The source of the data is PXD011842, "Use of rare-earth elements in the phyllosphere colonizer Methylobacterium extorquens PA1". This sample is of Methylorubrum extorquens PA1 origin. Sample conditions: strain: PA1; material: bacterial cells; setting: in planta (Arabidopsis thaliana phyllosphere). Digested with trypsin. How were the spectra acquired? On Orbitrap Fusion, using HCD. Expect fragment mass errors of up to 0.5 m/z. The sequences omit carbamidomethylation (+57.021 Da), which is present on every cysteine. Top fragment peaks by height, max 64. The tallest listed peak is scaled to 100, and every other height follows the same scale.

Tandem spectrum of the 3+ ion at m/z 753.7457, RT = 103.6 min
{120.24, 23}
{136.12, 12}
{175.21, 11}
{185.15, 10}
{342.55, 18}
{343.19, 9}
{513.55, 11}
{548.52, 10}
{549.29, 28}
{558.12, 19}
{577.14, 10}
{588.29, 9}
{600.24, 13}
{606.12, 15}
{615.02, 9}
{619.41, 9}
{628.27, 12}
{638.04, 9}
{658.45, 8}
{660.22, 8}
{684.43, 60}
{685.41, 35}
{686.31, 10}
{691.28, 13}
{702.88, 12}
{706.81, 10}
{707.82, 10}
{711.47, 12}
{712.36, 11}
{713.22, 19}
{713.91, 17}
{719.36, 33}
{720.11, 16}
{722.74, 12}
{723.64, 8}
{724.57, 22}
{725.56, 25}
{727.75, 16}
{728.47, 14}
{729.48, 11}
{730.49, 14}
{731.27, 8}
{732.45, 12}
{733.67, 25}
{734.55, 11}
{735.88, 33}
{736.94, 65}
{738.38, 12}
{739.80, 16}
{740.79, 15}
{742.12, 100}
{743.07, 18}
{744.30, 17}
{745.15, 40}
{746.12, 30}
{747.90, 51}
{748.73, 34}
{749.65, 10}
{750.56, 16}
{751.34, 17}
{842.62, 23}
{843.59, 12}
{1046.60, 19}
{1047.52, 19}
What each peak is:
y1 175.21
y6 684.43
y10 1046.60
b10^2+ 558.12
b6-H2O 711.47
b7 or y8 842.62
prec-H2O^3+ 747.90
imm F 120.24
y6 isotope 685.41
Possible peptides:
  QILFNLLSNAVGFSAPGQQVR	90%
Mods: none
Chemical formula: C102H163N29O29
Explained intensity: 20%
Neutral mass: 2258.215 Da